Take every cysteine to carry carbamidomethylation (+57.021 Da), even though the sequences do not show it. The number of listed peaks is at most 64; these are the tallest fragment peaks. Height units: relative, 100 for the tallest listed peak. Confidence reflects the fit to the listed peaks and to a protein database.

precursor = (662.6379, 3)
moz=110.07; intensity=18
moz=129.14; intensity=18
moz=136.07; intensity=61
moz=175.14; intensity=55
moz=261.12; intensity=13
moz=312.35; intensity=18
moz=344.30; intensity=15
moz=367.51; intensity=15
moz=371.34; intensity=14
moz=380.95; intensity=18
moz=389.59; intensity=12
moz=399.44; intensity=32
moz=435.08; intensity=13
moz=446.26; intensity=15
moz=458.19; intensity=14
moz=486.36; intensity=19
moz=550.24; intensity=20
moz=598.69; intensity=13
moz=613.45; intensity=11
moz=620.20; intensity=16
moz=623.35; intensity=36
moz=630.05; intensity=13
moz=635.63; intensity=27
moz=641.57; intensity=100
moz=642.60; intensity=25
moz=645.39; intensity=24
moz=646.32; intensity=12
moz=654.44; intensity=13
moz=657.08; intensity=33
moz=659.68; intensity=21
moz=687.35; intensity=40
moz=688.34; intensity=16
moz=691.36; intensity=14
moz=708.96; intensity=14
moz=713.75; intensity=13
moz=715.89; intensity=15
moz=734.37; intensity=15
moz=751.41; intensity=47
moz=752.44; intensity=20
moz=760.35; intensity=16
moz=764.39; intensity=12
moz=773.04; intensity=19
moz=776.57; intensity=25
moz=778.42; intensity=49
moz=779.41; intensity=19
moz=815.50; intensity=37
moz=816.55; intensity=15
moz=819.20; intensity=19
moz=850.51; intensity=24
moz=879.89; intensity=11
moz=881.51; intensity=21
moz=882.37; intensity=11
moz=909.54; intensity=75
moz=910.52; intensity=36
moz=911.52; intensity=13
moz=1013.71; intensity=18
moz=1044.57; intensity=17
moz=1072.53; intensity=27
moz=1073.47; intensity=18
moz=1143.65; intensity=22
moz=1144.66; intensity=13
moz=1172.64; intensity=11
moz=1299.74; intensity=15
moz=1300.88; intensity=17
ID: YRDANASMYVQHDIM[+15.9949]R [secure]
Modified residues: oxidation on M15
Theoretical neutral mass: 1984.8884 Da
Error: +1.8 ppm
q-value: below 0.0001
Protein match: Uncharacterized protein (TGME49_266630, A0A125YLZ6)
Location: 141-156
Taxon: Toxoplasma gondii
Observed mass: 1984.892 Da
Order taken from the database: Y1-N5, D13-M15
Identified fragments: {"immonium H": 110.07, "immonium Y": 136.07, "y1": 175.14, "y5^2+": 344.30, "b8-18^2+": 446.26, "y4": 550.24, "b5": 620.20, "b11-18^2+": 641.57, "precursor-18^3+": 657.08, "y5": 687.35, "y5 13C": 688.34, "b6": 691.36, "b7-18": 760.35, "y13^2+ or b13^2+": 776.57, "b7": 778.42, "b7 13C": 779.41, "y6": 815.50, "y6 13C": 816.55, "b8": 909.54, "b8 13C": 910.52, "b9": 1072.53, "b9 13C": 1073.47, "b11": 1299.74}

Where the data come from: Sampled organism(s): Toxoplasma gondii. Digestion: trypsin. Spectra from Orbitrap Eclipse. Fragment m/z values are accurate only to about 0.5.